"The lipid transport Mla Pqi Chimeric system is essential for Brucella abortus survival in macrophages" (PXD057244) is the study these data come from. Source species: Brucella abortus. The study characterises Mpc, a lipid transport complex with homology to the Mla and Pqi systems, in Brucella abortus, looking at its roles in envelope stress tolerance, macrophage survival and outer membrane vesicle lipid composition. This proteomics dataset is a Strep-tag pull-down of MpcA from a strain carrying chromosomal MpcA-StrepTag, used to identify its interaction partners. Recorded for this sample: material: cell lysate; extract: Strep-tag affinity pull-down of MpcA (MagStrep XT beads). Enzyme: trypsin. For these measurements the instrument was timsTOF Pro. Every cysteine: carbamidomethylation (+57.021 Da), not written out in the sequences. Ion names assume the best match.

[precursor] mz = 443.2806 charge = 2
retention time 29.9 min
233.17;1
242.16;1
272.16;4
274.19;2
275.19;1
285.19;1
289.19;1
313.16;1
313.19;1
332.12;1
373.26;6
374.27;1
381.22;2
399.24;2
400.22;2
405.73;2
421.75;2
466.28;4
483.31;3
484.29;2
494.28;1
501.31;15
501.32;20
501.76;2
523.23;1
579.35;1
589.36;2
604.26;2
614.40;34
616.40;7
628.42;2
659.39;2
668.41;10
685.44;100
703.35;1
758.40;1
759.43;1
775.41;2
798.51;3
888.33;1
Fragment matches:
y2 +VR 274.19
y3 +V 373.26
y4 +Q 501.31
y5 +L 614.40
y6 +A 685.44
y7 +L 798.51
b3 +SLA 272.16
y4-NH3 484.29
y6-NH3 668.41
internal ALQ 313.19
Peptide: SLALQVVR
Confidence: 99%
Elemental formula: C39H72N12O11
Theoretical neutral mass: 884.5444 Da
Intensity explained: 70%
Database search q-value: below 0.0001
Species: Brucella abortus